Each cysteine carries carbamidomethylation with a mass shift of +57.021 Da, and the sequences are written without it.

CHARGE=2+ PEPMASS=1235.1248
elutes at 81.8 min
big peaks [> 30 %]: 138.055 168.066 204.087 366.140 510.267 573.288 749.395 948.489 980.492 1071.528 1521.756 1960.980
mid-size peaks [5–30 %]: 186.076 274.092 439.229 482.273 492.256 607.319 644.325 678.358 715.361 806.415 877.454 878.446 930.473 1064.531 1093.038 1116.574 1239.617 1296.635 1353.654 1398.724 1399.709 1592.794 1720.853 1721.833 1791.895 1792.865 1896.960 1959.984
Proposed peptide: VGAGGPAPAAGAAPAGGPAPSTAAAPAEEK
Match confidence: 99%
Molecular formula: C106H169N31O37; Theoretical neutral mass: 2468.2296 Da; Matched intensity: 76%; Backbone bonds with an ion: 17 of 29; Protein's organism: Homo sapiens; Precursor neutral mass: 2468.235 Da
Annotated peaks:
- 573.288: y5
- 644.325: y6
- 715.361: y7
- 1071.528: y11
- 1239.617: y13
- 1296.635: y14
- 1353.654: y15
- 1521.756: y17
- 1592.794: y18
- 1720.853: y20
- 1791.895: y21
- 1959.984: y23
- 980.492: y23^2
- 1064.531: y25^2
- 1093.038: y26^2
- 439.229: b6
- 510.267: b7
- 607.319: b8
- 678.358: b9
- 749.395: b10
- 806.415: b11
- 877.454: b12
- 948.489: b13
- 1116.574: b15
- 1398.724: b19
- 1896.960: b25
- 492.256: b7-H2O
- 930.473: b13-H2O
- 482.273: a7
- 1960.980: y23 isotope

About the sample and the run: Organism(s): Homo sapiens. Conditions of this sample: material: cells; strain: 143B.TK- and its rho0 derivative (mixed); method: SILAC labelling, Q Exactive; silac mix: rho0 cells versus parental 143B.TK- cells. Fragmentation | HCD.